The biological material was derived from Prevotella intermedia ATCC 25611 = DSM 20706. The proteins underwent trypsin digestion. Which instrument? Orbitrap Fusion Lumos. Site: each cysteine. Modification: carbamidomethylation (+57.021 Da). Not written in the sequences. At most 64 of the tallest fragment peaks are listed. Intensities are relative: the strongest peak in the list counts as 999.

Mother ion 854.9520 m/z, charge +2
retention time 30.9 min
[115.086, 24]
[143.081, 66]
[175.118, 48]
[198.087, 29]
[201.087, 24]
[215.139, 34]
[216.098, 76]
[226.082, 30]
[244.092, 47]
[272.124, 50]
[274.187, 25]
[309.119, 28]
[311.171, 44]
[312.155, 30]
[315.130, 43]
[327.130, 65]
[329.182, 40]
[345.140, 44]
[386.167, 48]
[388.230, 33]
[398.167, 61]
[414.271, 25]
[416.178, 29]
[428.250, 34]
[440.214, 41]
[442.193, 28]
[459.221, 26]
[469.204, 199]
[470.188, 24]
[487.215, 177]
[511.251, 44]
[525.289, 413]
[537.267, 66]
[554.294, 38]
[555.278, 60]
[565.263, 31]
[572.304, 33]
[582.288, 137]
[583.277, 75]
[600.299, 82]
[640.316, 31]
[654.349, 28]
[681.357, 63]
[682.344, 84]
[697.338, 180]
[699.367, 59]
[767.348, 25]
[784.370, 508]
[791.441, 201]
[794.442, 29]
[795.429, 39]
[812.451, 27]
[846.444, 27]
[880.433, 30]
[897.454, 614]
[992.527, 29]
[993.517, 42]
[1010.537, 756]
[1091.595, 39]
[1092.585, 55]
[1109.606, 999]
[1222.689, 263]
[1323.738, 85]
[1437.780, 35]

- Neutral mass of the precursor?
  1707.889 Da. Working: subtract the proton mass 1.00728 from the m/z, then multiply by 2.

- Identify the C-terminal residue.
  R, that is, arginine.

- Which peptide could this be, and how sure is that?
  - AAENTIVIISGDHNVR (confidence 99%)

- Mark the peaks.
  y1 at 175.118, y2 at 274.187, y3 at 388.230, y4 at 525.289, y5 at 640.316, y6 at 697.338, y7 at 784.370, y8 at 897.454, y9 at 1010.537, y10 at 1109.606, y11 at 1222.689, y12 at 1323.738, y13 at 1437.780, b2 at 143.081, b3 at 272.124, b4 at 386.167, b5 at 487.215, b6 at 600.299, b7 at 699.367, b8 at 812.451, y7-NH3 at 767.348, y8-NH3 at 880.433, y9-H2O at 992.527, y9-NH3 at 993.517, y10-H2O at 1091.595, y10-NH3 at 1092.585, b5-H2O at 469.204, b5-NH3 at 470.188, b6-H2O at 582.288, b6-NH3 at 583.277, b7-H2O at 681.357, b7-NH3 at 682.344, b8-H2O at 794.442, b8-NH3 at 795.429, a2 at 115.086, a5 at 459.221, a6 at 572.304, precursor-NH3++ at 846.444, int NT-H2O at 198.087, int AE at 201.087, int TI at 215.139, int NT at 216.098, int EN-H2O at 226.082, int EN at 244.092, int NTI-H2O at 311.171, int AEN at 315.130, int ENT-H2O at 327.130, int NTI at 329.182, int ENT at 345.140, int AENT at 416.178, int NTIV at 428.250

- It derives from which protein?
  Arylsulfatase (CUB97_01785, A0A2M8M7D6), residues 526 to 541 (shared; other genes: 13).

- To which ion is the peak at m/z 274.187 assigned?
  m/z: 274.187 | Ion: y2 | Description: the last 2 residues (VR), charge 1+